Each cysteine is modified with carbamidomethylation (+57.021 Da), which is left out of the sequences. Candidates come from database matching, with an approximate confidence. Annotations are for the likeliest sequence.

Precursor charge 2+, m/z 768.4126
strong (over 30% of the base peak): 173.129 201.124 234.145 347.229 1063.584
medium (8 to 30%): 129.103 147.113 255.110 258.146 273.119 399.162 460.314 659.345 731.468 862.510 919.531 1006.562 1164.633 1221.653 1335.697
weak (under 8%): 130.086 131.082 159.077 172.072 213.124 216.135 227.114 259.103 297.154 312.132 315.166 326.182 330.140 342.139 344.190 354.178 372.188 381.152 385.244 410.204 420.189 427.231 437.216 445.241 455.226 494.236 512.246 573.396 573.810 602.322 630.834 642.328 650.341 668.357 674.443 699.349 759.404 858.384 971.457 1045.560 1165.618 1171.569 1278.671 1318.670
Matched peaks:
| m/z | ion |
|---|---|
| 173.129 | a2 |
| 234.145 | y2 |
| 1063.584 | y11 |
| 201.124 | b2 |
| 347.229 | y3 |
| 731.468 | y7 |
| 1335.697 | y15 |
| 919.531 | y9 |
| 460.314 | y4 |
| 1006.562 | y10 |
| 147.113 | y1 |
| 129.103 | y1-H2O |
| 659.345 | y15-H2O++ |
| 273.119 | GGGT internal |
| 1164.633 | y12 |
| 258.146 | b3 |
| 1221.653 | y13 |
| 862.510 | y8 |
| 573.396 | y5 |
| 159.077 | GT internal |
| 455.226 | b6-H2O |
| 1278.671 | y14 |
| 759.404 | prec-H2O++ |
| 216.135 | y2-H2O |
| 668.357 | y15++ |
| 354.178 | b5-H2O |
| 130.086 | y1-NH3 |
| 385.244 | GTLL internal |
| 1318.670 | y15-NH3 |
| 512.246 | b7-H2O |
| 131.082 | GT-CO internal |
| 674.443 | y6 |
| 1171.569 | b14-H2O |
| 297.154 | b4-H2O |
| 172.072 | GGG internal |
| 602.322 | y13-H2O++ |
| 344.190 | a5 |
| 372.188 | b5 |
| 573.810 | y12-H2O++ |
| 315.166 | b4 |
| 630.834 | y14-H2O++ |
Peptide call: SLGGGTGSGMGTLLISK, probability 99%
PTMs: none
Chemical formula: C64H114N18O23S

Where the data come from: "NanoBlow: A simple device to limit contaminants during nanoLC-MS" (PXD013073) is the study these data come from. Material from Mus musculus was analysed. Conditions of this sample: material: brain tryptic digest; dose: 500 ng peptide injected. The peptides result from digestion with trypsin. Fragmentation was carried out by HCD, with Q Exactive as the instrument.